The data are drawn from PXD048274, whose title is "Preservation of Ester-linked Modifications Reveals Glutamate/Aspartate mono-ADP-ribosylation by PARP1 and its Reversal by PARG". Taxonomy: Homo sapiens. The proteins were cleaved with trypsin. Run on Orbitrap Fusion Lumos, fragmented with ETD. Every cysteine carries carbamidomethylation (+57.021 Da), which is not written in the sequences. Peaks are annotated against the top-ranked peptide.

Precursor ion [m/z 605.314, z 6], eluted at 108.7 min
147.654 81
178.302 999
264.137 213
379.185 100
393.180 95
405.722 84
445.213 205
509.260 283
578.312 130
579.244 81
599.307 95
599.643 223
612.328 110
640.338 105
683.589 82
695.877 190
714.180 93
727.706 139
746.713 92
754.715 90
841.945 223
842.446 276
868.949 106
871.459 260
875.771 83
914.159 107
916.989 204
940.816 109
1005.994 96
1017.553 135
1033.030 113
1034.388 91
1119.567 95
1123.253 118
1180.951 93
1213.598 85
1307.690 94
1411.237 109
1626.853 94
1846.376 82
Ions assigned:
c2: 264.137
z3: 379.185
c3: 393.180
z7²⁺: 405.722
c8²⁺: 445.213
c9²⁺: 509.260
c5: 579.244
z16³⁺: 599.307
c12²⁺: 695.877
z20³⁺: 727.706
z21³⁺: 746.713
c17²⁺: 916.989
z18²⁺: 1005.994
z21²⁺: 1119.567
Proposed sequence: M[Oxidation]VEADRPGKLFIGGLNTETNEKALEAVFGKYGR
Posterior probability: 0.90
Modifications: oxidation on M1 | Calculated mass: 3625.8563 Da | Bonds covered: 11 of 32 | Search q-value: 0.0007 | Protein's organism: Homo sapiens | Order not shown by the fragments: M1-V2, A4-D5, R6-G8, L10-I12, G14-L15, N16-T17, E18-A26, V27-K30, Y31-R33